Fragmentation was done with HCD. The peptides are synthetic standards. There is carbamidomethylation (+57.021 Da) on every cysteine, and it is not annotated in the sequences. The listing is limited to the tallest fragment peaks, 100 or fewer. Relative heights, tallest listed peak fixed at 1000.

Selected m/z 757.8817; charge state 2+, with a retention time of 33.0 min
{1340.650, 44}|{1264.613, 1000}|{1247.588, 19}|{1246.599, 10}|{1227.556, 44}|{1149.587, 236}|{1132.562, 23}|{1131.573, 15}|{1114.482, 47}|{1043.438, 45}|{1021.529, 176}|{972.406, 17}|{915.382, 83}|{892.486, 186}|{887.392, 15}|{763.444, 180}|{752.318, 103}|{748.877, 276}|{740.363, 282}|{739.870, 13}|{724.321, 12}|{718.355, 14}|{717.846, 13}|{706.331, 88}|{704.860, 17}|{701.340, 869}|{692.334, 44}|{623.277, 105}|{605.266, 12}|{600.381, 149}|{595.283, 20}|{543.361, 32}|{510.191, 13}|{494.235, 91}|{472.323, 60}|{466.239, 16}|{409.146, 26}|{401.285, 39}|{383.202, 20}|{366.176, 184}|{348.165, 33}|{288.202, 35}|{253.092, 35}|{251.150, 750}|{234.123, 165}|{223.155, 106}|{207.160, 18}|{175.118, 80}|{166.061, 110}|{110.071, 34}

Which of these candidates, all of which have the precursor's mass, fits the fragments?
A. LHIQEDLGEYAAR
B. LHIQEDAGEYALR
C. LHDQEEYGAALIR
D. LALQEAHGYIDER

Option: C; peptide: LHDQEEYGAALIR. Matched b and y ions stand at 5 for A, 7 for B, 23 for C and 3 for D.

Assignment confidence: 0.99
Identified fragments:
| m/z | ion |
|---|---|
| 175.12 | y1 |
| 288.20 | y2 |
| 401.29 | y3 |
| 472.32 | y4 |
| 543.36 | y5 |
| 600.38 | y6 |
| 763.44 | y7 |
| 892.49 | y8 |
| 1021.53 | y9 |
| 1149.59 | y10 |
| 1264.61 | y11 |
| 701.34 | y12++ |
| 251.15 | b2 |
| 366.18 | b3 |
| 494.24 | b4 |
| 623.28 | b5 |
| 752.32 | b6 |
| 915.38 | b7 |
| 972.41 | b8 |
| 1043.44 | b9 |
| 1114.48 | b10 |
| 1227.56 | b11 |
| 1340.65 | b12 |
| 1131.57 | y10-H2O |
| 1132.56 | y10-NH3 |
| 1246.60 | y11-H2O |
| 1247.59 | y11-NH3 |
| 692.33 | y12-H2O++ |
| 348.17 | b3-H2O |
| 605.27 | b5-H2O |
| 223.16 | a2 |
| 466.24 | a4 |
| 595.28 | a5 |
| 724.32 | a6 |
| 887.39 | a7 |
| 748.88 | precursor-H2O++ |
| 253.09 | int. HD |
| 510.19 | int. HDQE |
| 110.07 | H immonium |